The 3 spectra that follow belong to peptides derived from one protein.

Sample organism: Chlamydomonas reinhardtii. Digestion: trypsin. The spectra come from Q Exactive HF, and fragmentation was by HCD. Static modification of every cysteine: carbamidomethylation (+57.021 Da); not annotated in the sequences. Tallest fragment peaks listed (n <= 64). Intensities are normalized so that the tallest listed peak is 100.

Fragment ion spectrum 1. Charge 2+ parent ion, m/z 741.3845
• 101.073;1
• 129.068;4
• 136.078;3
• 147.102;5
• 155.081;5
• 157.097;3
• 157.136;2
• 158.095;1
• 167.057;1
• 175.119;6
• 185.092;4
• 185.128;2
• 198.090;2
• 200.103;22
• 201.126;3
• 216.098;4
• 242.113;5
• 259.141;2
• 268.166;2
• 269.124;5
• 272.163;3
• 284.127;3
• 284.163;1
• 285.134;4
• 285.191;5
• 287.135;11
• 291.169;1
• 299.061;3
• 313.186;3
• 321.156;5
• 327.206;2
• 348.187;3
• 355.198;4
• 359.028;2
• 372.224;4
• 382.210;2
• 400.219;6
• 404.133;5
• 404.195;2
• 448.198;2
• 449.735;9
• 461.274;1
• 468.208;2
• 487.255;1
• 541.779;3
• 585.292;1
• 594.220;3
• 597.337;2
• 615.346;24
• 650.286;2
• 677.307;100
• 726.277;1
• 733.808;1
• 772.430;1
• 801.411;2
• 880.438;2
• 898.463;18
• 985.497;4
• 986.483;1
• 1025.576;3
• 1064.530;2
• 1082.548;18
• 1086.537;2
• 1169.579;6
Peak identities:
291.169 → y3
348.187 → y4
461.274 → y5
615.346 → y7
801.411 → y9
898.463 → y10
449.735 → y10(2+)
985.497 → y11
1082.548 → y12
541.779 → y12(2+)
1169.579 → y13
585.292 → y13(2+)
129.068 → b2
200.103 → b3
313.186 → b4
400.219 → b5
597.337 → y7-H2O
1064.530 → y12-H2O
382.210 → b5-H2O
101.073 → a2
285.191 → a4
372.224 → a5
242.113 → int SPG
268.166 → int PGL
468.208 → int PSPGE
Candidate sequences:
- GAALSPSPGEPGLGSGK 99%

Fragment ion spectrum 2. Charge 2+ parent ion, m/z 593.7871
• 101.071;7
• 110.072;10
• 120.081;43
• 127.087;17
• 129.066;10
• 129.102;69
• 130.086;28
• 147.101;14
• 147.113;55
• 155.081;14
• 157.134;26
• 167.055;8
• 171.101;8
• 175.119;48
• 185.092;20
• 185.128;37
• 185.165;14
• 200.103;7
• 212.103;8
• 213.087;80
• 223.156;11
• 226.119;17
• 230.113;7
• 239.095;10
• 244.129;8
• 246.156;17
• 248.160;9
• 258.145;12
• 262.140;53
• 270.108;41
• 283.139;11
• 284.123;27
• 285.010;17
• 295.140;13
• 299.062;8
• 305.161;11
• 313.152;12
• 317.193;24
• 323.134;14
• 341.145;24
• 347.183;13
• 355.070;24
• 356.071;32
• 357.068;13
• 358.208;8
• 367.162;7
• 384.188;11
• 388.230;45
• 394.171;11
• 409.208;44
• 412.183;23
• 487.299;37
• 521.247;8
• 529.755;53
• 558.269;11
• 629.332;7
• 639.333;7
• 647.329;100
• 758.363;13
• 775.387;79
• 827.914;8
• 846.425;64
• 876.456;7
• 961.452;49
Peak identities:
175.119 → y1
246.156 → y2
317.193 → y3
388.230 → y4
487.299 → y5
647.329 → y6
775.387 → y7
846.425 → y8
961.452 → y9
529.755 → y10(2+)
558.269 → y11(2+)
129.066 → b2
226.119 → b3
341.145 → b4
412.183 → b5
758.363 → y7-NH3
521.247 → y10-NH3(2+)
323.134 → b4-H2O
394.171 → b5-H2O
101.071 → a2
313.152 → a4
384.188 → a5
127.087 → int GP-CO
155.081 → int GP
185.092 → int PD-CO
200.103 → int AQ
213.087 → int PD
270.108 → int GPD
284.123 → int PDA
Candidate sequences:
- AGPDAQCVAAAR 99%

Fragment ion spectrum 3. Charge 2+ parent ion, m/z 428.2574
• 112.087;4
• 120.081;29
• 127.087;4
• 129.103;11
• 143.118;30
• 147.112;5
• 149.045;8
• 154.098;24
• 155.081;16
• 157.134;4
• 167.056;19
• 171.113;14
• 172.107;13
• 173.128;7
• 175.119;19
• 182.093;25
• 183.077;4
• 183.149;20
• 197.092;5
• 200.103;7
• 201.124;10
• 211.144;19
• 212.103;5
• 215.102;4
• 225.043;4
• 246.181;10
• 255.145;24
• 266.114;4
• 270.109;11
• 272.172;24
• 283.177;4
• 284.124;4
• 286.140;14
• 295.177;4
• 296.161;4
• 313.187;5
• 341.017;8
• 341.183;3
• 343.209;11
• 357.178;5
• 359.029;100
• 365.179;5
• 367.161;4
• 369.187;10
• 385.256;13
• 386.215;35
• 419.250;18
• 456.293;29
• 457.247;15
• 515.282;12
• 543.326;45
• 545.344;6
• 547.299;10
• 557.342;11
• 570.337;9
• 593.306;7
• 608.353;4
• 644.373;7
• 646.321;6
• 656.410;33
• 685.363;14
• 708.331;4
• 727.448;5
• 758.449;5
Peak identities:
175.119 → y1
272.172 → y2
385.256 → y3
456.293 → y4
543.326 → y5
656.410 → y6
727.448 → y7
200.103 → b2
313.187 → b3
255.145 → y2-NH3
182.093 → b2-H2O
183.077 → b2-NH3
295.177 → b3-H2O
296.161 → b3-NH3
172.107 → a2
419.250 → p-H2O(2+)
112.087 → immonium R-NH3
Candidate sequences:
- QALSALPR 99%
Another precursor seems to contribute: GLDLAPGGR (2+), giving b2 171.113, b3 286.140, y4 386.215, y6 570.337, y7 685.363

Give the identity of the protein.
Importin subunit alpha (CHLRE_02g094350v5, A0A2K3E1G3).

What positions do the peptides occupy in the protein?
GAALSPSPGEPGLGSGK (10-26), AGPDAQCVAAAR (243-254), QALSALPR (473-480).

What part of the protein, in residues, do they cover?
Coverage: 37 of 721 residues, 5%.